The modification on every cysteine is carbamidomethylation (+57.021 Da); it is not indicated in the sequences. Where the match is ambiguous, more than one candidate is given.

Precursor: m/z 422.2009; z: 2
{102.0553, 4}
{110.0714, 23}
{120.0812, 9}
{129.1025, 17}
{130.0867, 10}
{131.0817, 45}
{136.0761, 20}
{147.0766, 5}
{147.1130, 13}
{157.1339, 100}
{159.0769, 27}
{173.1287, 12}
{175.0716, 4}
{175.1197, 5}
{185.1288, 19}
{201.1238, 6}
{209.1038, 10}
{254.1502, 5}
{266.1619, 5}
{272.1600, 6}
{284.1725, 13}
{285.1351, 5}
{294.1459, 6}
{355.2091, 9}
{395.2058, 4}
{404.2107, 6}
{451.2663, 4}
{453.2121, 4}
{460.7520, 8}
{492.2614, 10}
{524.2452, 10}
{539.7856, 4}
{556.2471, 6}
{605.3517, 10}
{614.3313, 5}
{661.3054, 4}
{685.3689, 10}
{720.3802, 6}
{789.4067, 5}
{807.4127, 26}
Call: SSIFDM[+15.9949]K
Match confidence: highly likely, 90%
PTMs: oxidation on M6; Calculated monoisotopic mass: 842.3844 Da; Error: +3.4 ppm; Cleavages seen: 4 of 6; Neutral mass: 842.387 Da; Order taken from the database: F4-D5
Peaks accounted for: 120.08 immonium F, 129.10 y1-H2O, 130.09 y1-NH3, 147.08 a2, 147.11 y1, 175.07 b2, 294.15 y2, 556.25 y4

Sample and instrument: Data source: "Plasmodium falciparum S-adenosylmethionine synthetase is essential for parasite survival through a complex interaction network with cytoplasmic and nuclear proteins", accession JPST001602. Recorded for this sample: organism: Plasmodium falciparum; strain: NF54; extract: streptavidin pull-down of biotinylated proteins; method: nanoLC-MS/MS Orbitrap Exploris 480 DDA positive mode. Digestion protease: trypsin. Tandem mass spectra were obtained by HCD.